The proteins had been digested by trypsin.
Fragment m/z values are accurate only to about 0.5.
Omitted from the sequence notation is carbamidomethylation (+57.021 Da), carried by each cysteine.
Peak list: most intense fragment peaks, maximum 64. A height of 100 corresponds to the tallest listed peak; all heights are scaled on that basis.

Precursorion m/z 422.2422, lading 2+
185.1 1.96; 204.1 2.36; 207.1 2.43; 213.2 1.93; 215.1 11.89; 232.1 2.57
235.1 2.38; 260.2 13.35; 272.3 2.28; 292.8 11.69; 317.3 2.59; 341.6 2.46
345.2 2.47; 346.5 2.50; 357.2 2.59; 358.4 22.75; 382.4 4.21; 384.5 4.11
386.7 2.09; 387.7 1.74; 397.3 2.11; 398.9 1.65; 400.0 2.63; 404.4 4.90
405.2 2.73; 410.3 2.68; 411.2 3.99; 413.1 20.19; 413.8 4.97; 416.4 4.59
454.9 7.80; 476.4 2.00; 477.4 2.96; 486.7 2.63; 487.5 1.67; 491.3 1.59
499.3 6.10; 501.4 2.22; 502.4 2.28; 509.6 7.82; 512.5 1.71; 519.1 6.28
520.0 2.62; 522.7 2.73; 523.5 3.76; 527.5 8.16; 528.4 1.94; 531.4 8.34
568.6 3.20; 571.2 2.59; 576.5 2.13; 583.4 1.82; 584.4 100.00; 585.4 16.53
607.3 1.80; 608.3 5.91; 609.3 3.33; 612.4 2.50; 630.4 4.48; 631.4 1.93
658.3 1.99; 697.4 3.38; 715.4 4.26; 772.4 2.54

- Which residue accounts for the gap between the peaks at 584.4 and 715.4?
  That is a gap of 131.0, so it matches methionine (M) (residue mass 131.0).

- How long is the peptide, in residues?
  The peptide is 9 residues long.

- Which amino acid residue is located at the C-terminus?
  K, lysine.

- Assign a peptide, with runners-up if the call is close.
  AGMPAVGLK, secure

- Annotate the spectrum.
  y3	317.3
y4	416.4
y6	584.4
y6 2+	292.8
y7	715.4
y7 2+	358.4
y8	772.4
b4	357.2
b6	527.5
b8	697.4
b5-H2O	410.3
a3	232.1
b3 or y2	260.2
precursor-H2O 2+	413.1
b6 isotope	528.4
y6 isotope	585.4

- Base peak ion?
  The signal at m/z 584.4 corresponds to y6, namely the last 6 residues (PAVGLK), charge 1+.

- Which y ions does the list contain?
  y3, y4, y6, y7 and y8.